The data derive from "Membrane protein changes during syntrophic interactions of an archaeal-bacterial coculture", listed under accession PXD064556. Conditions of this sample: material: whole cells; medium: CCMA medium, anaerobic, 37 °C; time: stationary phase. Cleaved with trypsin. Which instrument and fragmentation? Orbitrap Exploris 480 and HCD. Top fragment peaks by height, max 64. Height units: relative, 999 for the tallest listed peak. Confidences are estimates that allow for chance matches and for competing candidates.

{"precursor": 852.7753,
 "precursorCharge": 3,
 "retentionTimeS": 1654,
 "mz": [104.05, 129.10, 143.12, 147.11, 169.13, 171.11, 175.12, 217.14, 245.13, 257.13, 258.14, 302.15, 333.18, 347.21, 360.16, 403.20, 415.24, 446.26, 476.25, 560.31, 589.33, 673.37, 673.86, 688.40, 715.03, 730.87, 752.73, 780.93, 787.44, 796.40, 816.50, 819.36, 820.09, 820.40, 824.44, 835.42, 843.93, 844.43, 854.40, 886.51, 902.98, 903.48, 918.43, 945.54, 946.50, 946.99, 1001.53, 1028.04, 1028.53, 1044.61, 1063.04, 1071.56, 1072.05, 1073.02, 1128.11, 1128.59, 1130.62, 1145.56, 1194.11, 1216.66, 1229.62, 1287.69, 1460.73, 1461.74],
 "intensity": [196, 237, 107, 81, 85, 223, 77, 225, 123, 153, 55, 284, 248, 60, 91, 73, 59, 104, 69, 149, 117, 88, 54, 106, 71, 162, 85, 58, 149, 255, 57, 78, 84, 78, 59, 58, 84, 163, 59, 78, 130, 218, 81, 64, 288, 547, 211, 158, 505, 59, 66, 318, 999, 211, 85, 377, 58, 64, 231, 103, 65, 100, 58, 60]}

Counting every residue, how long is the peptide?
Its length is 25 residues.

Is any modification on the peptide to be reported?
None.

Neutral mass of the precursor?
The expression (m/z − 1.00728) × 3 evaluates to 2555.304 Da.

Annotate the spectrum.
175.12 (y1+); 347.21 (y3+); 476.25 (y4+); 589.33 (y5+); 688.40 (y6+); 816.50 (y7+); 945.54 (y8+); 1044.61 (y9+); 1287.69 (y12+); 902.98 (y18++); 946.50 (y19++); 1028.04 (y20++); 171.11 (b2+); 302.15 (b3+); 415.24 (b4+); 1063.04 (y21-NH3++); 143.12 (a2+); 403.20 (int AMLS); 104.05 (imm. M); 903.48 (y18++ isotope); 946.99 (y19++ isotope)

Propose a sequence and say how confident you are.
VAMLSYSTGSSGKGADVEKVIEATR
Estimated confidence: secure

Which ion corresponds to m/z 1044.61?
At m/z 1044.61: y9+, corresponding to the last 9 residues (VEKVIEATR), charge 1+.